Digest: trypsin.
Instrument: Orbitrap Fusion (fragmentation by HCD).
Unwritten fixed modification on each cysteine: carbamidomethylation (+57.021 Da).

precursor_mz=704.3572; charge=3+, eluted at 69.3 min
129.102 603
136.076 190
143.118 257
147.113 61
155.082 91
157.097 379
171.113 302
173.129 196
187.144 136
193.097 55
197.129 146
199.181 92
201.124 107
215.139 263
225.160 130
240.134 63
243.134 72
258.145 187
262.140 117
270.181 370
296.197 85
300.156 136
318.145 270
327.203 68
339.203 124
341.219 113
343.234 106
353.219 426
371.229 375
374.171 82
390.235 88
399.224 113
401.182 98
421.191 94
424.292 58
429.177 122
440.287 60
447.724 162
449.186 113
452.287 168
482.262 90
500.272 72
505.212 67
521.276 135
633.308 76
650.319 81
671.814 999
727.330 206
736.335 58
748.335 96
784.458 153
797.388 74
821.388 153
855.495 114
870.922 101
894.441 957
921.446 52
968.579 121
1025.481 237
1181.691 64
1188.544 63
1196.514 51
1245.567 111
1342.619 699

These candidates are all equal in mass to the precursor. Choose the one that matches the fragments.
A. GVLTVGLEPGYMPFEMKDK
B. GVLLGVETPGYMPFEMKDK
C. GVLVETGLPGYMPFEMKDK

The peptide is GVLTVGLEPGYMPFEMKDK (A). Compare the matched b and y ions: 20 for A, 17 for B and 16 for C.

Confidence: confident
Assignments: 147.113 is y1 | 262.140 is y2 | 390.235 is y3 | 521.276 is y4 | 650.319 is y5 | 797.388 is y6 | 894.441 is y7 | 447.724 is y7^2+ | 1025.481 is y8 | 1188.544 is y9 | 1245.567 is y10 | 1342.619 is y11 | 671.814 is y11^2+ | 736.335 is y12^2+ | 821.388 is y14^2+ | 870.922 is y15^2+ | 921.446 is y16^2+ | 157.097 is b2 | 270.181 is b3 | 371.229 is b4 | 727.330 is y12-H2O^2+ | 353.219 is b4-H2O | 452.287 is b5-H2O | 129.102 is a2 | 343.234 is a4 | 143.118 is internal GL-CO | 155.082 is internal PG | 171.113 is internal GL | 173.129 is internal TV-CO | 187.144 is internal LT-CO | 197.129 is internal LT-H2O | 201.124 is internal TV | 215.139 is internal LT | 240.134 is internal TVG-H2O | 243.134 is internal LE | 258.145 is internal TVG | 300.156 is internal GLE | 318.145 is internal PGY | 374.171 is internal PFE | 399.224 is internal VGLE | 449.186 is internal PGYM | 505.212 is internal MPFE | 633.308 is internal PFEMK | 748.335 is internal PFEMKD | 136.076 is imm(Y)